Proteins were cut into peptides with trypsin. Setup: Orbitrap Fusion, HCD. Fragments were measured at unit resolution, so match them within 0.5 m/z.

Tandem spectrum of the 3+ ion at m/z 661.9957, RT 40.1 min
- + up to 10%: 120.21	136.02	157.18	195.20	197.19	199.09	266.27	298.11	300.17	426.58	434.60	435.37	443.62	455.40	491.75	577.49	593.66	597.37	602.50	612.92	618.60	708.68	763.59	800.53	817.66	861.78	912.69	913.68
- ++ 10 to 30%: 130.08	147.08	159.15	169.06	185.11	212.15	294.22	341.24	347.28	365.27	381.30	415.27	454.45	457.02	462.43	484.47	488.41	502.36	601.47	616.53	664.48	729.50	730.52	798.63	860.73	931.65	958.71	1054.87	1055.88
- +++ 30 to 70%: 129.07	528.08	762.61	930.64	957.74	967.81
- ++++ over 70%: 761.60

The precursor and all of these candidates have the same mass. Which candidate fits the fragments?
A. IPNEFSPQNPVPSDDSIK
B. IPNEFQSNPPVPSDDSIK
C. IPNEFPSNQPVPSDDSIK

B. Matched b and y fragment ions: 12 for A, 15 for B and 11 for C.

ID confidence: 0.99
Annotation:
m/z 120.21: imm(F)
m/z 129.07: y1-H2O
m/z 147.08: y1
m/z 347.28: y3
m/z 381.30: y7(2+)
m/z 454.45: b4
m/z 462.43: y4
m/z 528.08: y10(2+)
m/z 577.49: y5
m/z 601.47: b5
m/z 602.50: b5 M+1
m/z 664.48: y6
m/z 729.50: b6
m/z 761.60: y7
m/z 762.61: y7 M+1
m/z 798.63: b7-H2O
m/z 860.73: y8
m/z 861.78: y8 M+1
m/z 930.64: b8
m/z 931.65: b8 M+1
m/z 957.74: y9
m/z 958.71: y9 M+1
m/z 1054.87: y10